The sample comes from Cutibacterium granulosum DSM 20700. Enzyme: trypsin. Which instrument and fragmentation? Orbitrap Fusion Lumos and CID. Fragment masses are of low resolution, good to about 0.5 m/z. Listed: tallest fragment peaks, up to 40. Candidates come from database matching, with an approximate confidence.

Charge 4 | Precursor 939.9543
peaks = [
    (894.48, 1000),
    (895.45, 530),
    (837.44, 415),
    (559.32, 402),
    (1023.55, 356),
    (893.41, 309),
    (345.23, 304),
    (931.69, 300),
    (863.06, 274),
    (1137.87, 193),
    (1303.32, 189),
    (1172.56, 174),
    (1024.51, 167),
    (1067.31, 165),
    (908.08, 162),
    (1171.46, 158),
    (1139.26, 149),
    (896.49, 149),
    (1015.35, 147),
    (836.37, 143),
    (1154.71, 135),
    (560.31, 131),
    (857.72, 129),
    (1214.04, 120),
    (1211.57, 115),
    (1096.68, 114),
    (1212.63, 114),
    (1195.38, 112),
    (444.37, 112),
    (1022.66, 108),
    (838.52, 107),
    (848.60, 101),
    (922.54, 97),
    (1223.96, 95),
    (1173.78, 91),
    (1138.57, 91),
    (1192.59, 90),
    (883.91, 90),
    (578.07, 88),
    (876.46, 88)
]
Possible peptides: {"TLDEYFPNKVHQQIVSEPFATTGMEGN[Deamidated]YDVVAR": 0.60, "TLDEYFPN[Deamidated]KVHQQIVSEPFATTGMEGNYDVVAR": 0.05}
Peak identities for the leading candidate: y3 = 345.23 | y4 = 444.37 | y5 = 559.32 | y5 13C = 560.31 | y10++ = 578.07 | y7 = 837.44 | y7 13C = 838.52 | b14++ = 857.72 | y8-H2O = 876.46 | y24+++ = 883.91 | y8 = 894.48 | y8 13C = 895.45 | b17++ = 1015.35 | y19++ = 1022.66 | y9 = 1023.55 | y9 13C = 1024.51 | b30+++ = 1138.57 | b31+++ = 1171.46 | b20++ = 1172.56 | y11 = 1211.57